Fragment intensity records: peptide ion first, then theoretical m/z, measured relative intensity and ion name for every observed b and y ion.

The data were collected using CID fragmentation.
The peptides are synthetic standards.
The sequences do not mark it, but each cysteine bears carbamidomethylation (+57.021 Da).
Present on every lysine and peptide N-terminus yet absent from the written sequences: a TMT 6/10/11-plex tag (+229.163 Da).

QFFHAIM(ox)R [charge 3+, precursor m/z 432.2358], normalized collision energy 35
175.119 [50] = y1
322.154 [320] = y2
358.229 [50] = b1
395.216 [999] = b4++
395.705 [410] = y6++
469.239 [20] = y7++
487.276 [80] = b6++
505.297 [310] = b2
506.276 [709] = y4
560.794 [100] = b7++
643.334 [140] = y5
652.366 [669] = b3
789.424 [10] = b4
790.403 [10] = y6

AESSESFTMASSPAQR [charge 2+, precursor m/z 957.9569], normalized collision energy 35
301.207 [26] = b1
374.215 [5] = y3
424.208 [2] = y8++
430.250 [105] = b2
471.267 [79] = y4
474.732 [19] = y9++
517.282 [55] = b3
558.299 [38] = y5
604.314 [43] = b4
645.331 [76] = y6
699.820 [14] = y13++
716.369 [134] = y7
733.357 [174] = b5
743.336 [7] = y14++
807.857 [24] = y15++
820.389 [107] = b6
847.409 [86] = y8
948.457 [999] = y9
967.457 [43] = b7
1068.505 [100] = b8
1095.525 [74] = y10
1182.557 [238] = y11
1199.545 [114] = b9
1270.582 [162] = b10
1311.600 [60] = y12
1357.614 [100] = b11
1398.632 [86] = y13
1444.646 [41] = b12
1485.664 [184] = y14
1541.699 [5] = b13
1612.736 [12] = b14
1614.706 [91] = y15
1740.795 [79] = b15

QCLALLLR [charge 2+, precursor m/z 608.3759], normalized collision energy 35
175.119 [110] = y1
288.203 [40] = y2
358.229 [240] = b1
401.287 [60] = y3
514.371 [80] = y4
518.259 [230] = b2
585.408 [240] = y5
631.344 [190] = b3
698.492 [160] = y6
702.381 [689] = b4
815.465 [999] = b5
858.523 [569] = y7
928.549 [899] = b6
1041.633 [440] = b7

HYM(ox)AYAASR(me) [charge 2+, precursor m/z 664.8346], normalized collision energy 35
189.135 [100] = y1
276.167 [90] = y2
291.156 [20] = y5++
326.674 [30] = y6++
347.204 [70] = y3
367.229 [809] = b1
374.686 [250] = b4++
400.192 [80] = y7++
418.241 [290] = y4
456.218 [539] = b5++
481.724 [90] = y8++
491.736 [999] = b6++
527.255 [210] = b7++
530.292 [929] = b2
570.771 [300] = b8++
581.304 [340] = y5
652.341 [420] = y6
677.328 [110] = b3
748.365 [240] = b4
799.377 [490] = y7
911.428 [240] = b5
962.440 [959] = y8
982.465 [300] = b6
1053.503 [310] = b7
1140.535 [430] = b8

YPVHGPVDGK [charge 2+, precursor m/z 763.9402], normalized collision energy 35
372.726 [39] = y5++
376.276 [215] = y1
392.221 [20] = b5++
393.234 [490] = b1
433.297 [999] = y2
469.766 [255] = y7++
490.286 [118] = b2
519.301 [39] = y8++
547.795 [59] = b8++
548.324 [137] = y3
567.827 [353] = y9++
576.306 [39] = b9++
589.355 [333] = b3
647.393 [78] = y4
726.414 [509] = b4
744.445 [450] = y5
783.435 [196] = b5
801.467 [764] = y6
938.526 [333] = y7
979.556 [78] = b7
1037.594 [59] = y8
1094.583 [842] = b8
1134.647 [920] = y9
1151.605 [78] = b9

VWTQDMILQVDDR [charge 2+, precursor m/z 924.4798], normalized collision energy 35
290.146 [290] = y2
329.239 [120] = b1
405.173 [20] = y3
504.241 [80] = y4
515.318 [130] = b2
616.366 [100] = b3
616.801 [60] = y10++
632.300 [60] = y5
667.324 [20] = y11++
744.424 [100] = b4
745.384 [120] = y6
858.468 [140] = y7
859.451 [999] = b5
989.508 [749] = y8
990.492 [440] = b6
1103.576 [320] = b7
1104.535 [350] = y9
1216.660 [280] = b8
1232.594 [90] = y10
1333.642 [160] = y11
1344.718 [180] = b9
1519.721 [340] = y12
1558.814 [250] = b11
1673.841 [240] = b12

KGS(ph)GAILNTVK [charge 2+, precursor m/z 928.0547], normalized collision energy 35
376.276 [589] = y1
458.805 [30] = y6++
470.257 [10] = b5++
475.344 [160] = y2
526.799 [30] = b6++
576.392 [230] = y3
583.341 [10] = b7++
587.428 [350] = b1
634.844 [10] = y10++
640.362 [30] = b8++
644.450 [140] = b2
690.435 [350] = y4
740.420 [350] = b10++
803.519 [490] = y5
811.448 [80] = b3
868.469 [60] = b4
916.603 [150] = y6
939.507 [70] = b5
987.640 [70] = y7
1044.661 [999] = y8
1052.591 [230] = b6
1165.675 [180] = b7
1211.660 [60] = y9
1268.681 [50] = y10
1279.718 [130] = b8
1380.765 [20] = b9
1479.834 [100] = b10

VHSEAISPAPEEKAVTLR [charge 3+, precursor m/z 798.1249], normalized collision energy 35
288.203 [21] = y2
329.239 [170] = b1
341.690 [64] = b4++
377.208 [149] = b5++
389.251 [42] = y3
433.750 [42] = b6++
458.811 [128] = y6++
466.298 [128] = b2
477.266 [42] = b7++
488.319 [64] = y4
523.332 [149] = y7++
525.793 [42] = b8++
553.330 [128] = b3
559.356 [149] = y5
561.311 [64] = b9++
587.853 [42] = y8++
636.380 [489] = y9++
671.898 [64] = y10++
674.359 [42] = b11++
682.372 [319] = b4
720.425 [595] = y11++
738.880 [85] = b12++
753.409 [383] = b5
763.941 [999] = y12++
820.483 [149] = y13++
856.001 [234] = y14++
866.493 [276] = b6
916.614 [64] = y6
917.509 [106] = b13++
920.523 [85] = y15++
953.028 [128] = b14++
953.525 [213] = b7
964.039 [383] = y16++
1002.562 [149] = b15++
1032.568 [765] = y17++
1045.657 [64] = y7
1050.578 [64] = b8
1053.086 [85] = b16++
1109.628 [383] = b17++
1121.615 [149] = b9
1271.752 [149] = y9
1342.789 [42] = y10
1347.711 [21] = b11
1439.842 [234] = y11
1476.753 [42] = b12
1526.874 [106] = y12

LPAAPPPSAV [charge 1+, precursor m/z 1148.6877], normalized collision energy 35
343.254 [70] = b1
373.208 [40] = y4
440.307 [30] = b2
470.261 [210] = y5
511.344 [170] = b3
567.314 [999] = y6
582.381 [669] = b4
638.351 [60] = y7
679.434 [70] = b5
806.441 [210] = y9
960.572 [20] = b8
1031.609 [40] = b9

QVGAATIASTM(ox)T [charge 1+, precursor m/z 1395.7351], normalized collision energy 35
457.297 [130] = b2
514.319 [110] = b3
585.356 [250] = b4
639.302 [20] = y6
656.393 [390] = b5
740.349 [20] = y7
757.441 [569] = b6
870.525 [679] = b7
939.445 [10] = y10
941.562 [999] = b8
1028.594 [430] = b9
1038.514 [30] = y11
1129.641 [220] = b10
1276.677 [240] = b11

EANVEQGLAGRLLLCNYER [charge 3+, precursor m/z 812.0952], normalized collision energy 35
359.213 [143] = b1
430.250 [71] = b2
467.225 [29] = y3
544.293 [200] = b3
581.268 [71] = y4
618.830 [29] = y9++
643.361 [228] = b4
647.340 [43] = y10++
677.867 [200] = b11++
682.859 [57] = y11++
734.409 [157] = b12++
739.401 [57] = y12++
741.298 [200] = y5
767.912 [57] = y13++
772.404 [500] = b5
790.952 [928] = b13++
831.941 [528] = y14++
847.494 [328] = b14++
854.383 [185] = y6
896.462 [128] = y15++
900.462 [128] = b6
927.509 [157] = b15++
945.996 [100] = y16++
957.484 [214] = b7
967.467 [171] = y7
984.530 [385] = b16++
1003.018 [86] = y17++
1038.536 [457] = y18++
1066.062 [243] = b17++
1070.568 [114] = b8
1080.551 [214] = y8
1130.583 [999] = b18++
1141.605 [300] = b9
1198.627 [29] = b10
1467.812 [29] = b12

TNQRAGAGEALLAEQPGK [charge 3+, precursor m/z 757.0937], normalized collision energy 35
265.679 [10] = y3++
331.218 [10] = b1
376.276 [170] = y1
400.732 [20] = b5++
429.243 [10] = b6++
429.748 [20] = y6++
433.297 [60] = y2
445.261 [40] = b2
464.762 [20] = b7++
486.290 [30] = y7++
493.272 [20] = b8++
530.350 [599] = y3
542.832 [20] = y8++
557.794 [150] = b9++
573.319 [20] = b3
578.350 [20] = y9++
593.312 [90] = b10++
649.854 [280] = b11++
658.409 [120] = y4
671.382 [20] = y11++
706.396 [320] = b12++
706.901 [250] = y12++
729.421 [120] = b4
735.412 [569] = y13++
741.915 [430] = b13++
770.930 [10] = y14++
787.451 [100] = y5
806.436 [490] = b14++
857.479 [30] = b6
858.488 [130] = y6
870.466 [999] = b15++
918.992 [30] = b16++
928.516 [10] = b7
947.503 [80] = b17++
970.032 [40] = y17++
971.572 [50] = y7
1155.693 [40] = y9
1185.617 [20] = b10
1412.795 [20] = y12
1482.823 [10] = b13